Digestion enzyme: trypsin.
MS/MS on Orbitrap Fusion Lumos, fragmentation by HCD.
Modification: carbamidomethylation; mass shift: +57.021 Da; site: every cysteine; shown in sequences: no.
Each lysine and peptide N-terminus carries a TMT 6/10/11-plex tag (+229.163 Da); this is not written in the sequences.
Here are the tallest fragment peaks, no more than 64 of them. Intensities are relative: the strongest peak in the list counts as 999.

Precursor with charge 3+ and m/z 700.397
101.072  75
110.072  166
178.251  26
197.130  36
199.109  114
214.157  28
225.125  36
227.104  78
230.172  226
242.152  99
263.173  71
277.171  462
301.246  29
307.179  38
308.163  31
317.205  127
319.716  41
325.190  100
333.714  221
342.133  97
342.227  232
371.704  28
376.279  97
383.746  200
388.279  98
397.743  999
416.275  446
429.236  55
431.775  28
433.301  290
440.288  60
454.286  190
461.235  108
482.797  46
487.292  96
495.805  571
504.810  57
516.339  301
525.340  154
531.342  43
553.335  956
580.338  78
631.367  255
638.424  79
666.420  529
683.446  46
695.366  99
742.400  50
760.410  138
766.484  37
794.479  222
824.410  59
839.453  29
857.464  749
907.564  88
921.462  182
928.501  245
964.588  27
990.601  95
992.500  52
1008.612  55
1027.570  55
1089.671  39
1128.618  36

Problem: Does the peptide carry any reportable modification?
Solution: Yes, the peptide has oxidation on M13.

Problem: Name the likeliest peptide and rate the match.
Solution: SVHLQLTVAPEDM[+15.9949]GK 99%

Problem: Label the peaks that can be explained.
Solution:
* 101.072 = Q immonium
* 110.072 = H immonium
* 199.109 = internal PE-CO
* 214.157 = internal LQ-CO
* 227.104 = internal PE
* 230.172 = intact tag
* 242.152 = internal LQ
* 277.171 = b3++
* 317.205 = b1
* 333.714 = b4++
* 342.133 = internal PED
* 376.279 = y1
* 388.279 = a2
* 397.743 = b5++
* 416.275 = b2
* 429.236 = y6-CH4SO++
* 433.301 = y2
* 454.286 = b6++
* 461.235 = y6++
* 495.805 = b7-H2O++
* 504.810 = b7++
* 516.339 = y3-CH4SO
* 525.340 = a3
* 553.335 = b3
* 580.338 = y3
* 631.367 = y4-CH4SO
* 638.424 = a4
* 666.420 = b4
* 695.366 = y4
* 760.410 = y5-CH4SO
* 766.484 = a5
* 794.479 = b5
* 824.410 = y5
* 857.464 = y6-CH4SO
* 907.564 = b6
* 921.462 = y6
* 928.501 = y7-CH4SO
* 990.601 = b7-H2O
* 992.500 = y7
* 1008.612 = b7
* 1027.570 = y8-CH4SO
* 1089.671 = b8-H2O
* 1128.618 = y9-CH4SO

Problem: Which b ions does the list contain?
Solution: b1, b2, b3, b4, b5, b6 and b7.

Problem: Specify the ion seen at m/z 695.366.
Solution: What appears at m/z 695.366 is y4, namely the last 4 residues (DMGK), charge 1+.